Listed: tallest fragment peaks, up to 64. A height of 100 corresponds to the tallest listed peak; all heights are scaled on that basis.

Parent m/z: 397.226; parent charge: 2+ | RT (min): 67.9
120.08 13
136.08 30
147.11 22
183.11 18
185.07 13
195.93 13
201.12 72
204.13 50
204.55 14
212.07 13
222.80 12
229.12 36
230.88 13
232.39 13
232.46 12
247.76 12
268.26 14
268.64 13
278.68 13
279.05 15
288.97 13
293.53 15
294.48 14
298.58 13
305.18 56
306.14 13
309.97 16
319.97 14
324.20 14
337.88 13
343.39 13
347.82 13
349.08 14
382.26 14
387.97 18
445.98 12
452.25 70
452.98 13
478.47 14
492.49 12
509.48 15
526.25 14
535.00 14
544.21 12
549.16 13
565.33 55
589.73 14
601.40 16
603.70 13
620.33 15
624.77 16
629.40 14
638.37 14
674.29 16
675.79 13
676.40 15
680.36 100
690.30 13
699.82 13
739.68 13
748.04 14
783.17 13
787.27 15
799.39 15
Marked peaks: 147.11 is y1, 305.18 is y3, 452.25 is y4, 565.33 is y5, 680.36 is y6, 229.12 is b2, 201.12 is a2, 306.14 is int. FAS, 120.08 is imm(F)
Interpretation: LDLFASK
Posterior probability: 98%
Modifications: none | Explained intensity: 35% | Cleavages seen: 5 of 6 | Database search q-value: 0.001 | Species: Chlamydomonas reinhardtii | Precursor neutral mass: 792.437 Da

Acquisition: The sample material stems from Chlamydomonas reinhardtii. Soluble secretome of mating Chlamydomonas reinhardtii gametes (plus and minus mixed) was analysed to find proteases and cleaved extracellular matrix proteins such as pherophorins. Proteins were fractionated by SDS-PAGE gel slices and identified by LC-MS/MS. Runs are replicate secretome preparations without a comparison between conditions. Recorded for this sample: material: soluble secretome of mating gametes; extract: SDS-PAGE gel slice, tryptic digest. The digesting enzyme was trypsin. Run on Orbitrap Fusion.